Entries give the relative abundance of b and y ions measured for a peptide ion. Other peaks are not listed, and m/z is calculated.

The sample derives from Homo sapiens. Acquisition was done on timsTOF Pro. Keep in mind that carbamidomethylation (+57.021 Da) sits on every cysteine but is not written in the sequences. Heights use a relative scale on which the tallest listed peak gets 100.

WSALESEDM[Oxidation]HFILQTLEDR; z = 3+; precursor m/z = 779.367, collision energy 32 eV
(274.119,96%) = b2
(345.156,53%) = b3
(633.320,90%) = y5
(636.341,28%) = y10(2+)
(675.277,12%) = b11(2+)
(767.372,81%) = y12(2+)
(831.893,100%) = y13(2+)
(875.409,57%) = y14(2+)
(939.931,67%) = y15(2+)
(987.547,58%) = y8
(996.473,60%) = y16(2+)
(1031.991,79%) = y17(2+)
(1075.507,37%) = y18(2+)

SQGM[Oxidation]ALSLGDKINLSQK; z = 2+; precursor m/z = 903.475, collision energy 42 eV
(273.119,100%) = b3
(362.203,75%) = y3
(420.155,59%) = b4
(475.287,46%) = y4
(491.192,81%) = b5
(589.330,84%) = y5
(604.276,57%) = b6
(691.308,33%) = b7
(702.414,29%) = y6
(804.392,47%) = b8
(830.509,57%) = y7
(861.413,29%) = b9
(945.536,51%) = y8
(976.440,16%) = b10
(1002.558,51%) = y9
(1115.642,32%) = y10
(1202.674,71%) = y11

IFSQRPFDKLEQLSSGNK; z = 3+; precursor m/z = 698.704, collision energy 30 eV
(261.156,18%) = y2
(261.160,33%) = b2
(318.177,43%) = y3
(348.192,34%) = b3
(405.209,42%) = y4
(488.259,69%) = y9(2+)
(492.241,28%) = y5
(552.306,19%) = y10(2+)
(560.301,50%) = b9(2+)
(605.325,31%) = y6
(616.843,56%) = b10(2+)
(632.352,79%) = b5
(681.364,43%) = b11(2+)
(731.880,60%) = y13(2+)
(733.384,41%) = y7
(745.394,60%) = b12(2+)
(801.936,38%) = b13(2+)
(845.452,69%) = b14(2+)
(862.427,19%) = y8
(876.473,29%) = b7
(917.476,100%) = y16(2+)
(917.478,95%) = b16(2+)
(974.500,38%) = b17(2+)
(975.511,21%) = y9
(991.010,24%) = y17(2+)
(991.500,19%) = b8
(1103.605,31%) = y10
(1119.595,17%) = b9
(1232.679,18%) = b10

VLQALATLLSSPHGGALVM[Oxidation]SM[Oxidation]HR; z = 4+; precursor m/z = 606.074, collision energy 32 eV
(312.178,94%) = y2
(341.218,51%) = b3
(347.144,93%) = y5(2+)
(412.255,68%) = b4
(459.213,28%) = y3
(545.760,85%) = y10(2+)
(546.245,100%) = y4
(596.377,29%) = b6
(614.290,66%) = y11(2+)
(662.816,58%) = y12(2+)
(666.388,69%) = b13(2+)
(693.281,41%) = y5
(697.424,50%) = b7
(706.332,65%) = y13(2+)
(749.848,93%) = y14(2+)
(792.349,53%) = y6
(806.390,62%) = y15(2+)
(815.470,59%) = b17(2+)
(862.932,56%) = y16(2+)
(905.433,21%) = y7
(913.456,62%) = y17(2+)
(923.592,11%) = b9
(948.975,44%) = y18(2+)
(1005.517,23%) = y19(2+)
(1033.492,31%) = y9
(1041.035,59%) = y20(2+)
(1055.555,13%) = b21(2+)
(1090.513,39%) = y10

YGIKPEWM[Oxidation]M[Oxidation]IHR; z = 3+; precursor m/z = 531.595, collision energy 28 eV
(221.092,32%) = b2
(280.166,18%) = b5(2+)
(312.178,78%) = y2
(334.176,56%) = b3
(425.262,55%) = y3
(437.727,37%) = b7(2+)
(453.210,53%) = y6(2+)
(462.271,58%) = b4
(511.244,13%) = b8(2+)
(559.324,25%) = b5
(566.257,100%) = y8(2+)
(572.297,85%) = y4
(584.762,51%) = b9(2+)
(630.305,39%) = y9(2+)
(686.847,47%) = y10(2+)
(688.366,53%) = b6
(715.358,82%) = y11(2+)
(719.333,38%) = y5
(874.446,44%) = b7
(905.412,23%) = y6
(1021.481,29%) = b8
(1034.455,12%) = y7
(1131.507,23%) = y8

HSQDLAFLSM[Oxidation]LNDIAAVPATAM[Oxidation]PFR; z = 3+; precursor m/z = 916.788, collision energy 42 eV
(319.160,24%) = y5(2+)
(353.157,9%) = b3
(419.240,30%) = y3
(453.729,31%) = y8(2+)
(456.732,29%) = b8(2+)
(468.184,36%) = b4
(500.248,25%) = b9(2+)
(503.263,30%) = y9(2+)
(566.276,10%) = y4
(573.766,32%) = b10(2+)
(581.268,32%) = b5
(630.308,20%) = b11(2+)
(637.313,21%) = y5
(652.305,100%) = b6
(687.330,24%) = b12(2+)
(738.360,9%) = y6
(744.843,43%) = b13(2+)
(799.373,55%) = b7
(801.385,47%) = b14(2+)
(809.397,25%) = y7
(836.904,52%) = b15(2+)
(872.422,25%) = b16(2+)
(906.450,73%) = y8
(912.457,36%) = b8
(918.953,36%) = y17(2+)
(999.489,18%) = b9
(1005.519,21%) = y9
(1006.001,22%) = b19(2+)
(1049.029,18%) = y19(2+)
(1076.556,29%) = y10
(1084.548,25%) = y20(2+)
(1146.525,15%) = b10
(1147.593,32%) = y11
(1488.679,12%) = b13

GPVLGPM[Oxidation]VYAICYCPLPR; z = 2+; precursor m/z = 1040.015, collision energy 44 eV
(254.150,90%) = b3
(272.172,100%) = y2
(367.234,21%) = b4
(424.255,65%) = b5
(482.309,65%) = y4
(521.308,68%) = b6
(642.339,27%) = y5
(668.344,35%) = b7
(767.412,99%) = b8
(805.403,50%) = y6
(930.475,78%) = b9
(965.433,22%) = y7
(1001.512,10%) = b10
(1078.517,38%) = y8
(1114.597,48%) = b11
(1149.554,22%) = y9
(1312.618,28%) = y10
(1411.686,10%) = y11

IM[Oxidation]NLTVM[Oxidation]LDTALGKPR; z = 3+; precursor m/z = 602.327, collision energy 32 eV
(261.127,23%) = b2
(272.172,33%) = y2
(371.732,32%) = y7(2+)
(375.170,32%) = b3
(400.267,25%) = y3
(429.246,11%) = y8(2+)
(457.288,82%) = y4
(485.788,22%) = y9(2+)
(488.254,32%) = b4
(559.305,40%) = y10(2+)
(570.372,100%) = y5
(589.301,12%) = b5
(608.840,15%) = y11(2+)
(641.409,14%) = y6
(659.363,35%) = y12(2+)
(688.370,12%) = b6
(715.905,21%) = y13(2+)
(742.457,75%) = y7
(772.927,46%) = y14(2+)
(835.405,28%) = b7
(857.484,44%) = y8
(970.568,19%) = y9
(1117.603,15%) = y10
(1317.719,13%) = y12

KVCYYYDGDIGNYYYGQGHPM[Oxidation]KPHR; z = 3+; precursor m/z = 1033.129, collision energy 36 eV
(388.201,75%) = b3
(409.231,100%) = y3
(459.740,30%) = y7(2+)
(551.265,14%) = b4
(662.322,56%) = y11(2+)
(684.361,44%) = y5
(714.328,31%) = b5
(781.414,49%) = y6
(967.460,48%) = y16(2+)
(975.494,61%) = y8
(992.418,54%) = b7
(1053.484,25%) = y18(2+)
(1160.574,58%) = y10
(1164.467,34%) = b9
(1192.529,59%) = y20(2+)
(1281.031,84%) = b21(2+)
(1345.078,18%) = b22(2+)
(1355.593,51%) = y22(2+)